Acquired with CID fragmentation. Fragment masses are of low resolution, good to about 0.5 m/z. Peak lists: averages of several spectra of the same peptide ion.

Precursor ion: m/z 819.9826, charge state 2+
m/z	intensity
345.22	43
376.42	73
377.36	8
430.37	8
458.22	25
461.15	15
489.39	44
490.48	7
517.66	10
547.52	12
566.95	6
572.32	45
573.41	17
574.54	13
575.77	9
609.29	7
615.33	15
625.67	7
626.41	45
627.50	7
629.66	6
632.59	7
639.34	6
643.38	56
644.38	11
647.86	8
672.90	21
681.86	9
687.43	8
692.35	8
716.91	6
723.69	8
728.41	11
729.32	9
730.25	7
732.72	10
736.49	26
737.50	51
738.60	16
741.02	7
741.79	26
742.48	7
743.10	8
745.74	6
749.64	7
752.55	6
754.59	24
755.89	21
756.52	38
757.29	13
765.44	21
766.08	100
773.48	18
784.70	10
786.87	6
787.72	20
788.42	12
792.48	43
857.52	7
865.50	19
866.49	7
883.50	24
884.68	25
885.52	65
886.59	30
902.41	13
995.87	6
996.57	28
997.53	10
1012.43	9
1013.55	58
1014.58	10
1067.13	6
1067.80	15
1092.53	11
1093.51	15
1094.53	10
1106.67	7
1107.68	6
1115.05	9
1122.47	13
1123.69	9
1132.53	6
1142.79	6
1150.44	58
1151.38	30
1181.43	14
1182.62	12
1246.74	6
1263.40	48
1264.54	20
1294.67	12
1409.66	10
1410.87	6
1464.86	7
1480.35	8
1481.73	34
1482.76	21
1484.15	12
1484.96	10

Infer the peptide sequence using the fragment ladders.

Taking the precursor at m/z 819.9826 with its charge of 2+, we get a neutral mass of 1637.951 Da.

y series, C-terminal end first, starting from the mass of water plus a proton (19.018):
y1 376.42: +357.40 = K(+229.16)
y2 489.39: +112.97 = L/I
y3 626.41: +137.02 = H
y4 754.59: +128.18 = Q
y5 883.50: +128.91 = E
y6 996.57: +113.07 = L/I
y? 1294.67: +298.10 = an unassigned stretch
Mass difference, last y ion to MH+: 344.29 = D with the terminal +229.16

b-ion series, N-terminus onward, starting at 1.007 (a proton):
b1 345.22: +344.21 = D with the terminal +229.16
b2 458.22: +113.00 = L/I
b3 572.32: +114.10 = N
b4 643.38: +71.06 = A
b5 756.52: +113.14 = L/I
b6 885.52: +129.00 = E
b7 1013.55: +128.03 = Q
Going from the last b ion to the whole peptide (MH+ minus water): 607.40 = an unassigned stretch

The matched peptide is [TMT6plex]-DINALEQHIK[TMT6plex], calculated mass 1637.951 Da. The steps do not tell L from I, so the letters chosen there are not shown by the ladders.

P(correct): 99%
Interpreted peaks: 345.22 b1, 376.42 y1, 377.36 y1 isotope, 430.37 a2, 458.22 b2, 489.39 y2, 490.48 y2 isotope, 572.32 b3, 573.41 b3 isotope, 609.29 y3-NH3, 615.33 a4, 626.41 y3, 627.50 y3 isotope, 643.38 b4, 644.38 b4 isotope, 647.86 y9++, 728.41 a5, 736.49 y4-H2O, 754.59 y4, 756.52 b5, 857.52 a6, 865.50 y5-H2O, 883.50 y5, 885.52 b6, 886.59 b6 isotope, 996.57 y6, 997.53 y6 isotope, 1013.55 b7, 1014.58 b7 isotope, 1132.53 b8-H2O, 1246.74 b9-NH3, 1294.67 y9